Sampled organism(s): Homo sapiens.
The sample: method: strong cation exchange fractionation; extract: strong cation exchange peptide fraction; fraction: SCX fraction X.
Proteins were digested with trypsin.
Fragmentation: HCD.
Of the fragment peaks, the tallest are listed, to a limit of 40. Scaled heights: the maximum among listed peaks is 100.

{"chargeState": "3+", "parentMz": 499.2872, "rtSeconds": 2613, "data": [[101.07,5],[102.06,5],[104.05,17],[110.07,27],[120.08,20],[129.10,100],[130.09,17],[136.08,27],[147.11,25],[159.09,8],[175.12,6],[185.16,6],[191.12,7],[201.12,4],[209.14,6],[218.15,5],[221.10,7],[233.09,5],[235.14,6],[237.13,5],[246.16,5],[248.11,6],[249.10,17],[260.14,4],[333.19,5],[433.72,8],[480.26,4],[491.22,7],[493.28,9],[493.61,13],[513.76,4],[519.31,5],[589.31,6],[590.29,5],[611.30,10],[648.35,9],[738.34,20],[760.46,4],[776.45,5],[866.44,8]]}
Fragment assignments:
a1 101.07
immonium E 102.06
immonium H 110.07
y1-H2O 129.10
y1-NH3 130.09
y1 147.11
y2-NH3 201.12
y2 218.15
b2-H2O 248.11
b2-NH3 249.10
b4-NH3 491.22
p-H2O+++ 493.28
p-NH3+++ 493.61
y5 519.31
b5-H2O 589.31
b5-NH3 590.29
y6 648.35
y7 776.45
Proposed sequence: QHIEVLKESLTAK
Confidence in the match: fairly high
Modified residues: none; Precursor mass error: -0.5 ppm; Explained intensity: 59%; Observed mass: 1494.840 Da; Order taken from the database: Q1-L6, S9-T11